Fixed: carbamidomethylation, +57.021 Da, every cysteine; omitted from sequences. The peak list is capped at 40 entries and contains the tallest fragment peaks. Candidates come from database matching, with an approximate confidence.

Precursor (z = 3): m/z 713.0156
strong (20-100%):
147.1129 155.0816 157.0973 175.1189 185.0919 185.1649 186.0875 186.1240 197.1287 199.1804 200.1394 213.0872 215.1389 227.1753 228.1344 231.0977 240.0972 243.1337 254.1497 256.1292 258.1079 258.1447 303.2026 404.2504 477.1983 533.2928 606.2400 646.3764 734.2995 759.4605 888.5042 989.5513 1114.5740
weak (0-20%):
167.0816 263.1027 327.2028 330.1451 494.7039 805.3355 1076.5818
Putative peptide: AAPSYEEQANSTELLETGVK [90%]
PTMs: none
Molecular formula: C91H145N23O36
Monoisotopic mass: 2136.0223 Da
From protein: ATP synthase subunit beta (atpD, B6EHG4)
Location: 113-132
Taxon: Aliivibrio salmonicida
Order not shown by the fragments: A1-N10, G18-V19
Peaks accounted for: 147.1129 [y1 +K], 303.2026 [y3 +GV], 404.2504 [y4 +T], 533.2928 [y5 +E], 646.3764 [y6 +L], 759.4605 [y7 +L], 888.5042 [y8 +E], 989.5513 [y9 +T], 1076.5818 [y10 +S], 258.1447 [y5-H2O++], 157.0973 [GV internal], 167.0816 [PS-H2O internal], 185.0919 [PS internal], 186.0875 [AN internal], 199.1804 [LL-CO internal], 213.0872 [TE-H2O internal], 215.1389 [EL-CO internal], 227.1753 [LL internal], 231.0977 [TE internal], 240.0972 [EQ-H2O internal], 243.1337 [EL internal], 256.1292 [APS internal], 258.1079 [EQ internal], 477.1983 [PSYE internal], 606.2400 [PSYEE internal], 734.2995 [PSYEEQ internal]

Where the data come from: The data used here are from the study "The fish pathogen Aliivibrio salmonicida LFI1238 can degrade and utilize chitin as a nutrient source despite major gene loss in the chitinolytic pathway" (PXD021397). Sample species: Aliivibrio salmonicida LFI1238. Experimental condition: strain: LFI1238; medium: minimal medium with 1% beta-chitin as sole carbon source; time: mid-exponential phase. Peptides were produced with trypsin as the protease. Mass spectrometer Q Exactive, fragmentation HCD.